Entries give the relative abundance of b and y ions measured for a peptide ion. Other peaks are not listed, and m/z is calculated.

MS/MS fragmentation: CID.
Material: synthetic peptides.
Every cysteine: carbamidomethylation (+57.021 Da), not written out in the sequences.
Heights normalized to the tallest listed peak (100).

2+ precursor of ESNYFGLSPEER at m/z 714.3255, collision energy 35
217.082 1 b2
304.162 3 y2
331.125 3 b3
394.201 1 y7^2
433.204 1 y3
494.188 11 b4
530.257 51 y4
549.267 1 y9^2
606.288 5 y10^2
617.289 100 y5
641.257 15 b5
649.804 1 y11^2
698.278 2 b6
730.373 10 y6
787.394 70 y7
811.362 15 b7
898.394 9 b8
934.463 51 y8
995.447 1 b9
1097.526 5 y9
1124.490 1 b10
1211.569 1 y10
1253.532 1 b11
1298.601 1 y11

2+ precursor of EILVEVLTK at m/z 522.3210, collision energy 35
147.113 1 y1
243.134 6 b2
248.160 6 y2
295.181 1 y5^2
344.716 1 y6^2
356.218 3 b3
361.245 10 y3
401.258 16 y7^2
455.286 2 b4
457.800 1 y8^2
460.313 16 y4
584.329 1 b5
589.356 100 y5
683.397 1 b6
688.424 24 y6
796.482 2 b7
801.508 19 y7
897.529 3 b8
914.592 1 y8

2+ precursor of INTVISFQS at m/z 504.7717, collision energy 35
228.134 3 b2
234.108 10 y2
329.182 2 b3
381.177 14 y3
428.250 14 b4
468.209 100 y4
541.334 47 b5
581.293 49 y5
628.366 13 b6
680.361 1 y6
775.435 5 b7
781.409 1 y7
895.452 1 y8
903.493 10 b8

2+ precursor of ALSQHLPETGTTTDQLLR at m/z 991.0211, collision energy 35
288.203 1 y2
400.219 1 b4
401.287 2 y3
489.256 1 b9^2
529.346 8 y4
537.278 10 b5
553.296 1 y10^2
568.291 1 b11^2
618.815 1 b12^2
644.373 1 y5
650.362 41 b6
666.344 1 y12^2
669.338 7 b13^2
745.420 2 y6
747.415 1 b7
790.881 2 b15^2
791.415 5 y14^2
846.468 5 y7
847.423 3 b16^2
855.444 1 y15^2
876.457 5 b8
898.961 4 y16^2
947.516 6 y8
955.503 3 y17^2
977.505 1 b9
1004.537 6 y9
1034.526 1 b10
1105.585 7 y10
1135.574 8 b11
1234.627 3 y11
1236.622 1 b12
1331.680 100 y12
1337.670 1 b13
1444.764 11 y13
1452.697 5 b14
1580.755 1 b15
1581.823 2 y14
1693.839 1 b16
1709.882 1 y15
1806.923 2 b17

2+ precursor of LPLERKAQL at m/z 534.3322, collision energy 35
211.144 3 b2
230.150 1 y4^2
260.160 1 y2
305.190 1 b5^2
308.200 1 y5^2
324.228 1 b3
331.198 1 y3
369.237 1 b6^2
372.722 1 y6^2
404.756 1 b7^2
429.264 6 y7^2
453.271 3 b4
459.293 2 y4
468.785 13 b8^2
477.790 100 y8^2
609.372 1 b5
615.394 7 y5
737.467 5 b6
744.436 6 y6
808.504 6 b7
857.520 9 y7
936.562 1 b8
954.573 2 y8

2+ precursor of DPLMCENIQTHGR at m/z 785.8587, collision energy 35
232.140 1 y2
326.171 5 b3
356.198 1 y6^2
369.199 4 y3
413.220 1 y7^2
457.212 3 b4
470.247 9 y4
477.741 1 y8^2
557.757 2 y9^2
598.306 11 y5
617.242 3 b5
623.277 13 y10^2
670.292 1 b11^2
679.819 10 y11^2
711.390 5 y6
728.345 100 y12^2
746.285 6 b6
825.433 9 y7
860.328 3 b7
954.475 8 y8
973.412 7 b8
1101.470 4 b9
1114.506 22 y9
1202.518 2 b10
1245.546 10 y10
1339.577 4 b11
1358.630 1 y11
1396.598 1 b12
1455.683 1 y12

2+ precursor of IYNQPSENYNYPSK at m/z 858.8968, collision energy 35
277.155 3 b2
331.198 19 y3
391.198 5 b3
494.261 6 y4
507.730 1 y8^2
519.256 17 b4
551.246 1 y9^2
599.772 2 y10^2
608.304 5 y5
616.309 1 b5
663.802 2 y11^2
703.341 4 b6
720.823 14 y12^2
771.367 4 y6
802.355 4 y13^2
832.384 3 b7
885.410 7 y7
946.427 2 b8
1014.453 3 y8
1101.485 5 y9
1109.490 2 b9
1198.537 100 y10
1223.533 3 b10
1326.596 4 y11
1386.596 18 b11
1440.639 3 y12
1483.649 1 b12
1570.681 1 b13

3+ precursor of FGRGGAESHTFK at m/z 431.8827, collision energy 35
147.113 10 y1
181.103 1 b3^2
198.118 1 y3^2
205.097 1 b2
266.648 16 y4^2
273.643 1 b6^2
294.181 9 y2
310.164 70 y5^2
338.164 8 b7^2
361.198 3 b3
374.685 2 y6^2
381.680 6 b8^2
395.229 27 y3
410.203 12 y7^2
418.220 4 b4
450.210 12 b9^2
467.225 4 y9^2
475.241 3 b5
500.733 36 b10^2
532.288 16 y4
545.275 2 y10^2
546.278 18 b6
573.786 100 y11^2
574.268 100 b11^2
619.320 24 y5
675.321 41 b7
748.362 4 y6
762.353 8 b8
819.400 1 y7
876.421 1 y8
899.412 1 b9
933.442 1 y9
1000.460 1 b10

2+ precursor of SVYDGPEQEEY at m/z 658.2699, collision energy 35
182.081 1 y1
187.108 1 b2
311.124 2 y2
350.171 3 b3
440.166 3 y3
465.198 4 b4
522.219 2 b5
568.225 100 y4
619.272 1 b6
697.268 1 y5
748.315 4 b7
794.320 3 y6
851.342 6 y7
876.373 6 b8
966.369 9 y8
1005.416 4 b9
1129.432 1 y9
1134.459 15 b10